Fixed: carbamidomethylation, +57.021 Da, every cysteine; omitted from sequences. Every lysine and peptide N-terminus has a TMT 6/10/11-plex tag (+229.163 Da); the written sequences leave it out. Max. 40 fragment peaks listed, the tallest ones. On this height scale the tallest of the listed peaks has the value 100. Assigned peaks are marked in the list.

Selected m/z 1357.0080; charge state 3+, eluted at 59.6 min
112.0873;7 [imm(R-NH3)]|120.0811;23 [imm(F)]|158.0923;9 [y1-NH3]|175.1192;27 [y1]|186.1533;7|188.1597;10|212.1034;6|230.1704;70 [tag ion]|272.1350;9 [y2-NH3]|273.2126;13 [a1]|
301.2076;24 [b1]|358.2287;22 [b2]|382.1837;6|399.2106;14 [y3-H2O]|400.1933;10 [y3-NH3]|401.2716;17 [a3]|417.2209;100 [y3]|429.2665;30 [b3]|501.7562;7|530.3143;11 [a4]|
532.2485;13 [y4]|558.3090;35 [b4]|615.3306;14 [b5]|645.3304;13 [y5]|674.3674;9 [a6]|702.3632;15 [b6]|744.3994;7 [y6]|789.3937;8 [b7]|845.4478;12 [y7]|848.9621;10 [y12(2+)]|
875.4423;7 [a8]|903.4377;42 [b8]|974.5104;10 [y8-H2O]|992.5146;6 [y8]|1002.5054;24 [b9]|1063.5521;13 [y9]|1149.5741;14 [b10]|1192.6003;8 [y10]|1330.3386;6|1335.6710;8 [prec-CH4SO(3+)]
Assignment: AGAEGSSNVFSM(ox)FDQTQIQEFKEAFTVIDQNR
Estimated probability: 0.99
Mods: oxidation on M12
Theoretical neutral mass: 4067.9941 Da
Matched intensity: 94%
Bond coverage: 20 of 31
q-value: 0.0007
Residues whose order the peaks leave open: S11-E20, F21-K22, Q30-N31

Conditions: The sample was obtained from Mus musculus. Sample details: strain: C57BL/6 background; material: tibialis anterior muscle; health: mixed: healthy and Duchenne muscular dystrophy models; time: 16 weeks of age; multiplexed genotypes: wild type, mdx, mdx52 (3 mice each); fraction: IEF fraction 25. Proteins were cut into peptides with trypsin. How were the spectra acquired? On Q Exactive, using HCD.